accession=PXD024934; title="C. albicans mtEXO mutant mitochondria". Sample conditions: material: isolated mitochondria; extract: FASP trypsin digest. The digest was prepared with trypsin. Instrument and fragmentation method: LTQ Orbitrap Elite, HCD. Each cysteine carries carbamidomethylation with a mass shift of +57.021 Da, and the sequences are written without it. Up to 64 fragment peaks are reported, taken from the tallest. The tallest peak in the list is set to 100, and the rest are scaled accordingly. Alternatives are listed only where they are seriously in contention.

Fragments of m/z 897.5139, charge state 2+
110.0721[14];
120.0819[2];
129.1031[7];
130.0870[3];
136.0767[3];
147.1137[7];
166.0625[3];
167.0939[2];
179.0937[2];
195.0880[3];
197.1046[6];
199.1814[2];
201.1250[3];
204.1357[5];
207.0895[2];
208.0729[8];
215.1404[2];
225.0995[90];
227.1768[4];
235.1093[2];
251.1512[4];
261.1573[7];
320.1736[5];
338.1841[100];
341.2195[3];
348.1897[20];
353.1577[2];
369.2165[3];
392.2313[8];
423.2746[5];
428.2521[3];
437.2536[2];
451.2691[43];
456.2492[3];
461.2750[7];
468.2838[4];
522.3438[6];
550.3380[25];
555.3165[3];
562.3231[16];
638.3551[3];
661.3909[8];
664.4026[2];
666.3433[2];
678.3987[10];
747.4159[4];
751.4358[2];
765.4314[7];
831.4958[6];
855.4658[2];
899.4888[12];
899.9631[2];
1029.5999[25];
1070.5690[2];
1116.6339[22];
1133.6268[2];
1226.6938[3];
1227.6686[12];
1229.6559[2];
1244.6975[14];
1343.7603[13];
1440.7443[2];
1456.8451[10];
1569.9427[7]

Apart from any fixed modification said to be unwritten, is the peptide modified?
Nope.

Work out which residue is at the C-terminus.
That is lysine (K).

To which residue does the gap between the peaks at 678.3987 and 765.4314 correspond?
Gap 87.0327: serine (S), residue mass 87.0320.

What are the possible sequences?
SHLLVQSPTGLVTISGGK
Assignment confidence: 99%

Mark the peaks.
110.0721: H immonium, 129.1031: y1-H2O, 130.0870: y1-NH3, 147.1137: y1, 197.1046: a2, 199.1814: LL-CO internal, 201.1250: VT internal, 204.1357: y2, 207.0895: b2-H2O, 215.1404: TI internal, 225.0995: b2, 227.1768: LL internal, 251.1512: HL internal, 261.1573: y3, 320.1736: b3-H2O, 338.1841: b3, 341.2195: LVQ internal, 348.1897: y4, 369.2165: PTGL internal, 423.2746: a4, 428.2521: LVQS internal, 451.2691: b4, 461.2750: y5, 468.2838: PTGLV internal, 522.3438: a5, 550.3380: b5, 562.3231: y6, 661.3909: y7, 678.3987: b6, 747.4159: b7-H2O, 765.4314: b7, 831.4958: y9, 1029.5999: y11, 1116.6339: y12, 1227.6686: y13-NH3, 1244.6975: y13, 1343.7603: y14, 1456.8451: y15, 1569.9427: y16